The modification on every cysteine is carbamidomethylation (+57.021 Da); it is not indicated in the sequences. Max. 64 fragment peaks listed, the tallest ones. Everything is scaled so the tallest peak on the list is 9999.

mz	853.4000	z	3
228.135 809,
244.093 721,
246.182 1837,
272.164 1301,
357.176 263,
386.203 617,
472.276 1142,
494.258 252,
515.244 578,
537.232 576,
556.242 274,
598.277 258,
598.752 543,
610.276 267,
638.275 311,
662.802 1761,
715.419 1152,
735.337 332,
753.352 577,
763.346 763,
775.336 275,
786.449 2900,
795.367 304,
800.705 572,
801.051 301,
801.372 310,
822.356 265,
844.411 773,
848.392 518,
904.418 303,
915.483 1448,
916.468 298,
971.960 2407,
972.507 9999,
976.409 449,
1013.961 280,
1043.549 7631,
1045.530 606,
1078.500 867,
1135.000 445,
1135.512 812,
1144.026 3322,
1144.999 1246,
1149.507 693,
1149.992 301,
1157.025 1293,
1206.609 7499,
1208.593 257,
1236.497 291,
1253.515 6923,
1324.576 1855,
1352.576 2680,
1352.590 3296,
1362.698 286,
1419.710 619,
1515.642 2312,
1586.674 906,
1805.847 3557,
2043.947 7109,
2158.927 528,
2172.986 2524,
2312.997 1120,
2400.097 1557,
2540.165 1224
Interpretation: not identified
Measured neutral mass: 2557.178 Da

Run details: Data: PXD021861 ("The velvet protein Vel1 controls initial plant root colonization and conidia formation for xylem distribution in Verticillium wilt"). The biological source of the sample is Verticillium dahliae JR2. The sample: strain: JR2; material: mycelium; medium: potato dextrose medium; time: 72 h growth; extract: GFP-Trap affinity pull-down. Protein cleavage by trypsin. Instrument | Q Exactive HF. Peaks come from MaxQuant's processed lists, in which most multiply charged fragments are given as 1+.